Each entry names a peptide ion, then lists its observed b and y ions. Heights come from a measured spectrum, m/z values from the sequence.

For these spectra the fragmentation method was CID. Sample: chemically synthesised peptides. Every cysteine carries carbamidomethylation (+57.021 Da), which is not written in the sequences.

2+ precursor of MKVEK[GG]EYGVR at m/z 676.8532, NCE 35
260.143 19 b(2)+
274.187 2 y(2)+
331.209 15 y(3)+
359.211 23 b(3)+
433.230 3 y(6)++
488.254 12 b(4)+
494.272 38 y(4)+
547.285 9 y(8)++
589.797 1 b(9)++
611.333 46 y(9)++
623.315 33 y(5)+
730.392 13 b(5)+
859.434 20 b(6)+
865.453 51 y(6)+
994.495 73 y(7)+
1022.498 14 b(7)+
1079.519 4 b(8)+
1093.564 100 y(8)+
1178.587 17 b(9)+
1221.659 2 y(9)+

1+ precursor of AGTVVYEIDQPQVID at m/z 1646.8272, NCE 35
571.309 24 y(5)+
591.314 3 b(6)+
699.367 9 y(6)+
720.356 12 b(7)+
814.394 3 y(7)+
833.440 24 b(8)+
948.467 26 b(9)+
1056.521 9 y(9)+
1076.526 100 b(10)+
1173.579 9 b(11)+
1400.706 44 b(13)+
1513.790 32 b(14)+

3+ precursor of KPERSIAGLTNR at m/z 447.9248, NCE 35
356.211 2 b(6)++
390.210 3 y(3)+
391.730 3 b(7)++
476.782 1 b(9)++
494.288 2 y(9)++
558.810 4 y(10)++
560.315 5 y(5)+
584.328 1 b(11)++
598.331 3 b(5)+
607.336 100 y(11)++
631.352 3 y(6)+

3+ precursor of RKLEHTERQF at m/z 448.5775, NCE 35
332.698 100 b(5)++
340.672 5 y(5)++
383.222 15 b(6)++
409.201 20 y(6)++
525.794 10 b(8)++
527.330 20 b(4)+
579.289 30 y(4)+
589.823 5 b(9)++
664.389 10 b(5)+
680.336 55 y(5)+

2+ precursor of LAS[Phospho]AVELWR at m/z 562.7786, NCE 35
175.119 7 y(1)+
185.128 12 b(2)+
351.700 2 y(5)++
352.127 7 b(3)+
361.198 39 y(2)+
423.164 3 b(4)+
470.718 2 y(7)++
474.282 32 y(3)+
506.237 8 y(8)++
522.232 15 b(5)+
603.325 100 y(4)+
651.275 3 b(6)+
702.393 44 y(5)+
764.359 4 b(7)+
773.430 17 y(6)+
940.429 37 y(7)+
950.438 4 b(8)+
1011.466 3 y(8)+

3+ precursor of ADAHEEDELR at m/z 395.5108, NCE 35
175.119 5 y(1)+
187.071 15 b(2)+
209.126 3 y(3)++
266.640 2 y(4)++
288.203 17 y(2)+
327.130 5 b(6)++
384.643 12 b(7)++
417.246 10 y(3)+
449.165 5 b(8)++
464.212 6 y(7)++
499.731 100 y(8)++
505.707 2 b(9)++
524.210 2 b(5)+
532.273 9 y(4)+
557.244 58 y(9)++
653.253 1 b(6)+
661.315 2 y(5)+
768.279 1 b(7)+
790.358 3 y(6)+

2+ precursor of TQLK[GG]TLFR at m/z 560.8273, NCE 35
175.119 7 y(1)+
230.114 44 b(2)+
322.187 33 y(2)+
343.198 16 b(3)+
343.695 3 b(5)++
389.732 2 y(5)++
435.271 15 y(3)+
446.274 37 y(6)++
473.771 1 b(7)++
510.303 4 y(7)++
536.319 62 y(4)+
585.336 18 b(4)+
686.383 6 b(5)+
778.457 59 y(5)+
799.467 16 b(6)+
891.541 100 y(6)+
946.536 13 b(7)+

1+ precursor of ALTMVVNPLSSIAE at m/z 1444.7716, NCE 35
516.285 3 b(5)+
615.353 11 b(6)+
716.383 80 y(7)+
729.396 20 b(7)+
826.449 6 b(8)+
830.425 29 y(8)+
929.494 6 y(9)+
939.533 29 b(9)+
1026.565 66 b(10)+
1028.562 6 y(10)+
1113.597 31 b(11)+
1159.603 6 y(11)+
1226.681 77 b(12)+
1260.650 9 y(12)+
1297.718 100 b(13)+
1373.734 3 y(13)+

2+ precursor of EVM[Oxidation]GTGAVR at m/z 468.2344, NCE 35
175.119 16 y(1)+
229.118 5 b(2)+
274.187 33 y(2)+
345.224 25 y(3)+
354.179 50 y(7)++
376.154 8 b(3)+
402.246 100 y(4)+
403.713 3 y(8)++
433.175 2 b(4)+
503.294 11 y(5)+
534.223 3 b(5)+
560.315 56 y(6)+
707.350 17 y(7)+
761.350 2 b(8)+

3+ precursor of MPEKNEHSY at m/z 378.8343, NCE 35
269.113 1 y(2)+
433.695 1 b(7)++
453.701 2 y(7)++
486.238 5 b(4)+
502.228 100 y(8)++